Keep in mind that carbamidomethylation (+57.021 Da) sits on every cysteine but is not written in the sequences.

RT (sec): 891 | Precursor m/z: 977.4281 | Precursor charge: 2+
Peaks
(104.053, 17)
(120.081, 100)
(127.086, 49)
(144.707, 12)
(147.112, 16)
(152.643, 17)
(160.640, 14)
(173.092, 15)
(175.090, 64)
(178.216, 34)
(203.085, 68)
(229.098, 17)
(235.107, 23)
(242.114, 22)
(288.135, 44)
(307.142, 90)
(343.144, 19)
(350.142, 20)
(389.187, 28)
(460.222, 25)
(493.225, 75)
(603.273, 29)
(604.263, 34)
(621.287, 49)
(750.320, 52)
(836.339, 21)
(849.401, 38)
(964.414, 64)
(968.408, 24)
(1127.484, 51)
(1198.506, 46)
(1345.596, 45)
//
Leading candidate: AMFSATFAYDVEQWCK (99%)
Modifications: only the fixed ones | Elemental formula: C89H124N20O26S2 | Error: -1.1 ppm | Share of listed intensity explained: 74% | Cleavages seen: 11 of 15 | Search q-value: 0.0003 | Measured neutral mass: 1952.842 Da | Order taken from the database: A1-M2, F3-T6
Matched peaks: F immonium = 120.081 | y2 = 307.142 | y3 = 493.225 | b2 = 203.085 | y7 = 964.414 | a2 = 175.090 | y5 = 750.320 | y8 = 1127.484 | y4 = 621.287 | y9 = 1198.506 | y10 = 1345.596 | y6 = 849.401 | y4-NH3 = 604.263 | y4-H2O = 603.273 | prec-H2O++ = 968.408 | FS internal = 235.107 | M immonium = 104.053 | y1 = 147.112 | AT internal = 173.092

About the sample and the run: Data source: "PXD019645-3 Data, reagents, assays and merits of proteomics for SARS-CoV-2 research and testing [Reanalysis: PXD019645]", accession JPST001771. The sample: material: cells. The proteins had been digested by trypsin. Run on Orbitrap Fusion Lumos.